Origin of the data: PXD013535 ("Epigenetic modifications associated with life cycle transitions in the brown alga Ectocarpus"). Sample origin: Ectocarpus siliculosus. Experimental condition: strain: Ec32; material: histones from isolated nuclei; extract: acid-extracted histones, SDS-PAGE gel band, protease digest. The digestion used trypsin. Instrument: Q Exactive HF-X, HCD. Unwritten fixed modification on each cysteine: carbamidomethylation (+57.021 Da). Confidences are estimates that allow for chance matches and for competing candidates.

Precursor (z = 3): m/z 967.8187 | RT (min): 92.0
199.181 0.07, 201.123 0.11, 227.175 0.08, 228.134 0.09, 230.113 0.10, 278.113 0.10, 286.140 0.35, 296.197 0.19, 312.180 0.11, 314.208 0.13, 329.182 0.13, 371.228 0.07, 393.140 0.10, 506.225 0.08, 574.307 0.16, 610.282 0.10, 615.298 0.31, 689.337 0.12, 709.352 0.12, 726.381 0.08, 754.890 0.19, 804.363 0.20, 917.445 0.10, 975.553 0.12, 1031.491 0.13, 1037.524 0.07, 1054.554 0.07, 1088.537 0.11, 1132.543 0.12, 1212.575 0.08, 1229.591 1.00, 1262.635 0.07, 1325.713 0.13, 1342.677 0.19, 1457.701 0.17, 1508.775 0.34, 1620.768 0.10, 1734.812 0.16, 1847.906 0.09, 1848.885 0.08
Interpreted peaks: 201.12 = int. VT, 228.13 = int. IN, 230.11 = int. TQ, 278.11 = int. NY, 286.14 = b3, 312.18 = y2, 329.18 = int. VTQ, 393.14 = int. NYD, 506.23 = int. INYD, 574.31 = y4, 610.28 = b6-NH3, 615.30 = y10²⁺, 689.34 = y5, 709.35 = b7-NH3, 726.38 = b7, 804.36 = y6, 917.45 = y7, 1031.49 = y8, 1037.52 = b10-NH3, 1054.55 = b10, 1088.54 = y18²⁺, 1132.54 = y9, 1212.58 = y10-NH3, 1229.59 = y10, 1342.68 = y11, 1457.70 = y12, 1620.77 = y13, 1734.81 = y14, 1847.91 = y15
What it could be:
* GLDINNVTQVINYDLPTNIDDYVHR (99%)
Formula: C127H197N35O43; Protein's organism: Ectocarpus siliculosus; Measured neutral mass: 2900.434 Da; Residues the ladder does not order: G1-D3, I4-V7, T8-V10, Y22-V23, H24-R25